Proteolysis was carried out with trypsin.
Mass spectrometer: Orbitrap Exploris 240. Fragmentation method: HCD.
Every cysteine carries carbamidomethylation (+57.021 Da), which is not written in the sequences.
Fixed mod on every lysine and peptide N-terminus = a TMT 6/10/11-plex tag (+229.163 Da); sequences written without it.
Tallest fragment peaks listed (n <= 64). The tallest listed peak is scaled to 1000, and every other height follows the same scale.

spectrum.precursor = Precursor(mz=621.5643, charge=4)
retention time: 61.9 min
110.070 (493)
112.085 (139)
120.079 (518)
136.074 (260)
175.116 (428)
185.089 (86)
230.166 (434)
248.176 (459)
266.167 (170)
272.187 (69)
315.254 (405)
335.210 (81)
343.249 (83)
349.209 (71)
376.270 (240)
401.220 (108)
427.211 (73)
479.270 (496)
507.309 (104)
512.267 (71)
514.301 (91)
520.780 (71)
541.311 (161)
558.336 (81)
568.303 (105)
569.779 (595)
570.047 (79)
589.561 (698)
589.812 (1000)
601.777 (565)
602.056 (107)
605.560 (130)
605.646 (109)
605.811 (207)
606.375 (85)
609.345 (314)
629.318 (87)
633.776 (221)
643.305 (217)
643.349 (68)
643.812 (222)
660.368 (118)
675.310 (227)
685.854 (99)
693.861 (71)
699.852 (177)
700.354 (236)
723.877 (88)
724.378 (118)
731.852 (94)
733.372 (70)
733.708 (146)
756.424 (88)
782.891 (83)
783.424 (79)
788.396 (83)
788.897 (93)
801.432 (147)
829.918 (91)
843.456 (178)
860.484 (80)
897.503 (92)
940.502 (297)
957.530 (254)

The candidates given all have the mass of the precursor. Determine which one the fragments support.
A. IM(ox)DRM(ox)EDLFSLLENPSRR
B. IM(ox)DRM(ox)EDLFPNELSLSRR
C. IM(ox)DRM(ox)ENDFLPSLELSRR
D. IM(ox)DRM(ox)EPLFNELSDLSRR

Best fit: C
In terms of matched b and y ions, the counts are 4 for A, 6 for B, 11 for C and 5 for D.

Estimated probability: 0.99
Peak identities:
imm F	120.079
y8++	479.270
cleaved tag	230.166
y1+	175.116
a1+	315.254
y10++	609.345
y8-NH3+	940.502
y8+	957.530
b8++	633.776
parent-CH4SO++++ isotope	605.811
y7-NH3+	843.456
y4++	266.167
b3-CH4SO+	541.311
imm R-NH3	112.085
parent-CH4SO++++	605.560
y12++ isotope	724.378
y5+	660.368
y3-NH3+	401.220
y13++ isotope	788.897
y4-NH3+	514.301
y12++	723.877
y6-NH3+	756.424
b1+	343.249
y13++	788.396
y7+	860.484
PSLE internal	427.211